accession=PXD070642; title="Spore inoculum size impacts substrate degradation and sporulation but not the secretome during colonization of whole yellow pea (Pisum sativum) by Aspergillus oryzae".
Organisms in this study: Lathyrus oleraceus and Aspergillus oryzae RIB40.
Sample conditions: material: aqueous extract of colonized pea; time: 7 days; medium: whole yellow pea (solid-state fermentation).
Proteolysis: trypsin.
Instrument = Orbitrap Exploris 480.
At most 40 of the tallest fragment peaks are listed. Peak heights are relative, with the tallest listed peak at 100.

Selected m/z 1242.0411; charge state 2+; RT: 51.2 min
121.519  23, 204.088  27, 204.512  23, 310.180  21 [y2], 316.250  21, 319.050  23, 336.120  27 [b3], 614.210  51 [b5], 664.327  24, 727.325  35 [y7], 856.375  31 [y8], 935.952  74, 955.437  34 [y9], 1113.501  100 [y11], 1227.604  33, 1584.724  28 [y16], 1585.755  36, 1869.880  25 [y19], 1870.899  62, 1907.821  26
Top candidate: YGDYDPSTGATELGTVESDGGTYK
Confidence in the match: 90%
Monoisotopic mass: 2482.0660 Da; Mass error: +0.7 ppm; Cleavages seen: 8 of 23; Protein: Probable endo-1,4-beta-xylanase B (xlnB, P87037); Precursor neutral mass: 2482.068 Da; Residues the ladder does not order: Y1-D3, Y4-D5, P6-T8, G9-L13, G14-T15, S18-T22, Y23-K24